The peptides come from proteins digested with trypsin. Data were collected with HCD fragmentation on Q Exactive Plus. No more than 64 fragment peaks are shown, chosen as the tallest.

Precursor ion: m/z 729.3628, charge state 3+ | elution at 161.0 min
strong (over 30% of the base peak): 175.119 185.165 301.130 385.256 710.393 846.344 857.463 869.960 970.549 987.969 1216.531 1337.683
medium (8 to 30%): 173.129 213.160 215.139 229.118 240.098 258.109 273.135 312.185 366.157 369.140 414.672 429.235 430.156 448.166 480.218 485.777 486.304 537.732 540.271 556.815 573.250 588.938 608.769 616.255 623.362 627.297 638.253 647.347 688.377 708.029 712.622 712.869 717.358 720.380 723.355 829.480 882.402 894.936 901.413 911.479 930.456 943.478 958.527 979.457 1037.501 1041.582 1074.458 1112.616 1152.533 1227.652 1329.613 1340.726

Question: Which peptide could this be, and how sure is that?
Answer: HYM[Oxidation]PATEIDAAIFSHTPIR
Probability correct: 99%

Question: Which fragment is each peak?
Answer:
- 175.119: y_1
- 229.118: ID internal
- 258.109: DAA internal
- 273.135: a_2
- 301.130: b_2
- 312.185: y_5^2+
- 385.256: y_3
- 414.672: b_7-18^2+
- 429.235: y_7^2+
- 430.156: b_3-18
- 448.166: b_3
- 480.218: b_8^2+
- 485.777: y_8^2+
- 486.304: y_4
- 537.732: b_9^2+
- 556.815: y_10^2+
- 573.250: b_10^2+
- 608.769: b_11^2+
- 616.255: b_5
- 623.362: y_5
- 627.297: PATEID internal
- 708.029: precursor-64^3+
- 710.393: y_6
- 723.355: precursor-18^3+
- 846.344: b_7
- 857.463: y_7
- 869.960: y_16^2+
- 901.413: b_16^2+
- 911.479: y_17-64^2+
- 943.478: y_17^2+
- 970.549: y_8
- 1041.582: y_9
- 1074.458: b_9
- 1112.616: y_10
- 1152.533: b_11-64
- 1216.531: b_11
- 1227.652: y_11
- 1329.613: b_12
- 1340.726: y_12

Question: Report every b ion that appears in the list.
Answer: b2, b3, b5, b7, b8, b9, b10, b11, b12 and b16.